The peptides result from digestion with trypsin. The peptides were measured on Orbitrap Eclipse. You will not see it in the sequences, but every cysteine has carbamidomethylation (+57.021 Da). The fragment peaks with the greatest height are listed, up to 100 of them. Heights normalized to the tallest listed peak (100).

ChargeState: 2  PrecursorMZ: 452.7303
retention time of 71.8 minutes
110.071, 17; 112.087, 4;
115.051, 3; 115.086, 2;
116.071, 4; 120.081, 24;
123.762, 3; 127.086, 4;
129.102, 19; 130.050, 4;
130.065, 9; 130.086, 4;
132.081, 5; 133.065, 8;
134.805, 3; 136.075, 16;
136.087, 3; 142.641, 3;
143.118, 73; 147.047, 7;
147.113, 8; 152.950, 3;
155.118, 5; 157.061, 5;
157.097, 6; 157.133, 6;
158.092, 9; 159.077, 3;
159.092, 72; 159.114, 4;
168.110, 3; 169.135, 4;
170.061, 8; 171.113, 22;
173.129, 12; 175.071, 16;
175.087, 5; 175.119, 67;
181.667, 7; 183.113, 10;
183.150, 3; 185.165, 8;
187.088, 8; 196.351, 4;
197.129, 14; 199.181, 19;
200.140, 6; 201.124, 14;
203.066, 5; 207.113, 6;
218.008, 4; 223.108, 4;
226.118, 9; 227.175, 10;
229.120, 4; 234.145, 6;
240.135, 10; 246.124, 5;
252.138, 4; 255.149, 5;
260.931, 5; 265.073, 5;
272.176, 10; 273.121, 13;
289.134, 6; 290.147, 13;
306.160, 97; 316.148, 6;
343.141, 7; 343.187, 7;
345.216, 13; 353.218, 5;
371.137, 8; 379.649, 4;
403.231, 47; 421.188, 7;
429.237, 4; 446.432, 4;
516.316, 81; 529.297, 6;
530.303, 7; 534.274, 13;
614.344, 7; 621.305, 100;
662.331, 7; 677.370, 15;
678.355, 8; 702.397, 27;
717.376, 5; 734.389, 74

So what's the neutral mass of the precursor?
Applying (m/z − 1.00728) × 2 yields 903.446 Da.

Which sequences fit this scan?
DSWLIDR
ID confidence: 0.98

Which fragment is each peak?
y1 175.119; y2 290.147; y3 403.231; y4 516.316; y5 702.397; b2 203.066; y1-17 158.092; y2-17 273.121; y5-17^2 343.187; b3-18 371.137; a2 175.071; immonium R-17 112.087; immonium W 159.092
Apparently also in the isolation window: AVISLDMR, 2+, precursor 452.75. Ions: b2 171.113; y2 306.160; y3 421.188; y4 534.274; y5 621.305; y6 734.389